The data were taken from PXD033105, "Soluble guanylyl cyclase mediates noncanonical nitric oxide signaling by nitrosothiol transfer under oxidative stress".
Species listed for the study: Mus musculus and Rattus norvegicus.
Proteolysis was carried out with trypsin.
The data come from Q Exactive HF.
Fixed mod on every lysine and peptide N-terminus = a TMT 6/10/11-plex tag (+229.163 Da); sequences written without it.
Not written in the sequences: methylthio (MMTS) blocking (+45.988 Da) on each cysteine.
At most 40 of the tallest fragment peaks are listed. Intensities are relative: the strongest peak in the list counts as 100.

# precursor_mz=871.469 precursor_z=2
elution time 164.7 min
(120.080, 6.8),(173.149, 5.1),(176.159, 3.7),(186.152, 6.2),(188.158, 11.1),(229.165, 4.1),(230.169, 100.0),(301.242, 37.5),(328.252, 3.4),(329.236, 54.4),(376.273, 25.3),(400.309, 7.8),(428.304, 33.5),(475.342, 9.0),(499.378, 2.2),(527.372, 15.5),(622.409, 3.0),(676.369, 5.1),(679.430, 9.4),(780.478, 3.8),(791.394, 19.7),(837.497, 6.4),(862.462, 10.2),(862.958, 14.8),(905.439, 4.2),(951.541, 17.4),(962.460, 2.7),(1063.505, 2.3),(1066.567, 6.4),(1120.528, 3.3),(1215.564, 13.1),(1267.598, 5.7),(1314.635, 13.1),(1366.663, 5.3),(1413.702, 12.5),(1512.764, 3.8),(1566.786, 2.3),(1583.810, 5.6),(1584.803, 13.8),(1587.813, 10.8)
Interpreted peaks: F immonium at 120.080, intact tag at 230.169, a1 at 301.242, b1 at 329.236, y1 at 376.273, a2 at 400.309, b2 at 428.304, y2 at 475.342, a3 at 499.378, b3 at 527.372, y3 at 622.409, b4 at 676.369, y4 at 679.430, y5 at 780.478, b5 at 791.394, y6 at 837.497, p-H2O 2+ at 862.462, p-NH3 2+ at 862.958, b6 at 905.439, y7 at 951.541, b7 at 962.460, b8 at 1063.505, y8 at 1066.567, b9 at 1120.528, y9 at 1215.564, b10 at 1267.598, y10 at 1314.635, b11 at 1366.663, y11 at 1413.702
Match: VVVCDNGTGFVK (prob. 99%)
Formula: C71[13C]8H130N16[15N]2O21S2
Calculated monoisotopic mass: 1740.9308 Da
Matched intensity: 87%
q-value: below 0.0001
Precursor neutral mass: 1740.923 Da